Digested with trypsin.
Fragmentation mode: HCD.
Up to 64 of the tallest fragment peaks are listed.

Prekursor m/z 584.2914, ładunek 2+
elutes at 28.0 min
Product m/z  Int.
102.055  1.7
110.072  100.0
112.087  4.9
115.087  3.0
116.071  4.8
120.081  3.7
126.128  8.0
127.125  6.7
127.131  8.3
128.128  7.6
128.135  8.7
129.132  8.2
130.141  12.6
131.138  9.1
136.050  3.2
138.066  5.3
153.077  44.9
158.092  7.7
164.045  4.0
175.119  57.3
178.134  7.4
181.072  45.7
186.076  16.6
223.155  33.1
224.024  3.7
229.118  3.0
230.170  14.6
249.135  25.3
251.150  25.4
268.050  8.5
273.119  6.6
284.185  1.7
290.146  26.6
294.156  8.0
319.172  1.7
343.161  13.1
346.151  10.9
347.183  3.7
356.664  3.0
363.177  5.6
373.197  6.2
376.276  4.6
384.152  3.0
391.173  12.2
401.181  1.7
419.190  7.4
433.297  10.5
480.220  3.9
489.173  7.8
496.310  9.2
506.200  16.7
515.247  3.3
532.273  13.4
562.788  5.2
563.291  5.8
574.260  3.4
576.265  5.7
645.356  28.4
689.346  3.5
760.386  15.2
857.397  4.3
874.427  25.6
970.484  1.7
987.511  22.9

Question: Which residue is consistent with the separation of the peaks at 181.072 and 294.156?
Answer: They sit 113.084 apart, and that matches leucine or isoleucine (L/I) (residue mass 113.084).

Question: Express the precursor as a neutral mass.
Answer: 1166.568 Da, i.e. (m/z − 1.00728) × 2.

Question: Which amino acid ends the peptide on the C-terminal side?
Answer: Arginine (R)

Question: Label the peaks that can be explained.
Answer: 175.12 is y1 +R | 290.15 is y2 +D | 419.19 is y3 +E | 532.27 is y4 +L | 645.36 is y5 +L | 760.39 is y6 +D | 874.43 is y7 +N | 987.51 is y8 +L | 181.07 is b1 +(+43.01)-H | 294.16 is b2 +L | 158.09 is y1-NH3 | 273.12 is y2-NH3 | 401.18 is y3-H2O | 515.25 is y4-NH3 | 857.40 is y7-NH3 | 970.48 is y8-NH3 | 391.17 is b3-NH3 | 506.20 is b4-NH3 | 153.08 is a1 | 229.12 is internal-DL | 343.16 is internal-LND | 102.06 is imm(E) | 110.07 is imm(H) | 112.09 is imm(R-NH3)

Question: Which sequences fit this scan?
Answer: (+43.01)-HLNDLLEDR
Certainty: confident